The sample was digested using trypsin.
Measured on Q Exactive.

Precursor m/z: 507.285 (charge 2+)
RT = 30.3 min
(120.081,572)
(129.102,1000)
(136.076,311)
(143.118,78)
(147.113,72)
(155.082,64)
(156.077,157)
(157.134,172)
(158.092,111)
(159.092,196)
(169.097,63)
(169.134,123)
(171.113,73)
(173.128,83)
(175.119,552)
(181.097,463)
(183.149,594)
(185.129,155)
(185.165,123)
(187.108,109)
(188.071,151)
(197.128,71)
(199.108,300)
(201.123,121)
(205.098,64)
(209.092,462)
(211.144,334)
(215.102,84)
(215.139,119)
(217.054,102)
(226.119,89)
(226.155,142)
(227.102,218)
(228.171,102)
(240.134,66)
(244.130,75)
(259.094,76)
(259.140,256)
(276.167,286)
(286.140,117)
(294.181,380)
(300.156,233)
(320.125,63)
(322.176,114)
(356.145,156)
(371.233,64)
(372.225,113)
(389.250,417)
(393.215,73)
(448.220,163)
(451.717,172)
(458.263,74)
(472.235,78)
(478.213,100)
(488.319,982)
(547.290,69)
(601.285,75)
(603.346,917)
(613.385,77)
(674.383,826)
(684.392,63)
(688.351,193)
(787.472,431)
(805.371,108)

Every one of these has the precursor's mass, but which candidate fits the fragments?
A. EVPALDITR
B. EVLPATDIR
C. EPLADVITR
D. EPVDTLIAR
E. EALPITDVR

C, sequence EPLADVITR.

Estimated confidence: secure
Peak annotations: 175.119 y1 +R, 276.167 y2 +T, 389.250 y3 +I, 488.319 y4 +V, 603.346 y5 +D, 674.383 y6 +A, 787.472 y7 +L, 227.102 b2 +EP, 158.092 y1-NH3, 259.140 y2-NH3, 372.225 y3-NH3, 209.092 b2-H2O, 322.176 b3-H2O, 393.215 b4-H2O, 199.108 a2, 157.134 internal LA-CO, 183.149 internal PL-CO, 185.129 internal LA, 187.108 internal DV-CO, 197.128 internal IT-H2O, 211.144 internal PL, 215.102 internal DV, 215.139 internal IT, 286.140 internal ADV, 300.156 internal LAD